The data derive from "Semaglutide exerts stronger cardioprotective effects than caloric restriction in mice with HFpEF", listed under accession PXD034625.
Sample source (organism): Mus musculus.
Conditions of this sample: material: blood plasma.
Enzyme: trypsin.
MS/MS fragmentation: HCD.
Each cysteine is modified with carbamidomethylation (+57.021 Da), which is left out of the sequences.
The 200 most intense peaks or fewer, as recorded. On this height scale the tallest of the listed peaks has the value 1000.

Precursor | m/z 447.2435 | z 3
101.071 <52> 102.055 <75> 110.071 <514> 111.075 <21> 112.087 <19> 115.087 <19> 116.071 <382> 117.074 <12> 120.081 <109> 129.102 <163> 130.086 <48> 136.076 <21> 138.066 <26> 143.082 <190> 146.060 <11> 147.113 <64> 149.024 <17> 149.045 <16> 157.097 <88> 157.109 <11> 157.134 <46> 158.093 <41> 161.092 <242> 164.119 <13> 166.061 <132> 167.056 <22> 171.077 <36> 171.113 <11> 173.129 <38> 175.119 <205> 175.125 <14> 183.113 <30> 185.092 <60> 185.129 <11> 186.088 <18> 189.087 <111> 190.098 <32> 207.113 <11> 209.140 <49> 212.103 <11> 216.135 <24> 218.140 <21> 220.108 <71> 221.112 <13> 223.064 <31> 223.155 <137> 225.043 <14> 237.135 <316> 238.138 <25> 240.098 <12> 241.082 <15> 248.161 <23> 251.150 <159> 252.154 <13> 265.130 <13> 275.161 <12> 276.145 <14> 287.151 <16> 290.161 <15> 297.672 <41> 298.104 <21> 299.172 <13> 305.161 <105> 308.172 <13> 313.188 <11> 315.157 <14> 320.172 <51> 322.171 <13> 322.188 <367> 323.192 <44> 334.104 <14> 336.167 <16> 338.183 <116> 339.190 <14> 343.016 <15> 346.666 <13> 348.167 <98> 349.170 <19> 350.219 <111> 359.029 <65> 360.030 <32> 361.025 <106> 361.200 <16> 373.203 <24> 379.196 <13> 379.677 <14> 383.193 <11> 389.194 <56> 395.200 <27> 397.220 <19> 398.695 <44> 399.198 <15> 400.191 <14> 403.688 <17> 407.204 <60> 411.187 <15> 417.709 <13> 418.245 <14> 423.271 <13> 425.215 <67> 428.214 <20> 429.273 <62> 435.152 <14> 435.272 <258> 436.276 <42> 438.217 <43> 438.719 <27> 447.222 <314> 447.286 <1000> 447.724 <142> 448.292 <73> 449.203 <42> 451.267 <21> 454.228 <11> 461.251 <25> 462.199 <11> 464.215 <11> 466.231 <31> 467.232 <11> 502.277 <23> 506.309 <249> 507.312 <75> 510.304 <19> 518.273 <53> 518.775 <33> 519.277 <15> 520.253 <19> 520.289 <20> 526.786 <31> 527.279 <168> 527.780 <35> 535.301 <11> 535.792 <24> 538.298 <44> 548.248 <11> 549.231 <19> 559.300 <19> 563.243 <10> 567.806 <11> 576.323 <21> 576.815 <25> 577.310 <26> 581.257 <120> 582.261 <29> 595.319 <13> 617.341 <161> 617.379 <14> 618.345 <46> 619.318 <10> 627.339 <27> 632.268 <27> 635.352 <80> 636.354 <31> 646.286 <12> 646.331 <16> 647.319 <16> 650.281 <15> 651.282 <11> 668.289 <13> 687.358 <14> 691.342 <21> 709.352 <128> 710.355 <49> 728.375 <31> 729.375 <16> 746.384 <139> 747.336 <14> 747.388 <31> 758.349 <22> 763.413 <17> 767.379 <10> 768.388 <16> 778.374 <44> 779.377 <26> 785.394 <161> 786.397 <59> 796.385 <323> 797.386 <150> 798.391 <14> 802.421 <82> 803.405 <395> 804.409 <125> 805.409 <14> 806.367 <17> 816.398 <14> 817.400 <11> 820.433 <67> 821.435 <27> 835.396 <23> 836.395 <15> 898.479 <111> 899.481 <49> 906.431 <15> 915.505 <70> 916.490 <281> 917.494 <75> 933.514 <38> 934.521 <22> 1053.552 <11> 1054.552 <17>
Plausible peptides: unassigned